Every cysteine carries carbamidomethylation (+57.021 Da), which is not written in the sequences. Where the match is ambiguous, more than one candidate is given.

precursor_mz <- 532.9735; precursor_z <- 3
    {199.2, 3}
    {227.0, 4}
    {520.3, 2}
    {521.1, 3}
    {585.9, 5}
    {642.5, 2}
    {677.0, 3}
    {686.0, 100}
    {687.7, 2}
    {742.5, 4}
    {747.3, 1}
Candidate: LISLLEQINTHTSK - very likely
Chemical formula: C70H121N19O23 | Share of listed intensity explained: 95% | Stretches of unproven order: L5-K14
Matched peaks:
- a2, 199.2
- b2, 227.0
- y9-H2O²⁺, 520.3
- y10²⁺, 585.9
- y11²⁺, 642.5
- y12-H2O²⁺, 677.0
- y12²⁺, 686.0
- y13²⁺, 742.5

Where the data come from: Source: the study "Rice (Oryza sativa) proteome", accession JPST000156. Organism(s): Oryza sativa. Conditions of this sample: material: undifferentiated cultured cells; extract: tryptic digest; fraction: IEF fraction 5. The protease used was trypsin. Analysis was carried out on LTQ Orbitrap. MS2 resolution: low (0.5 m/z tolerance).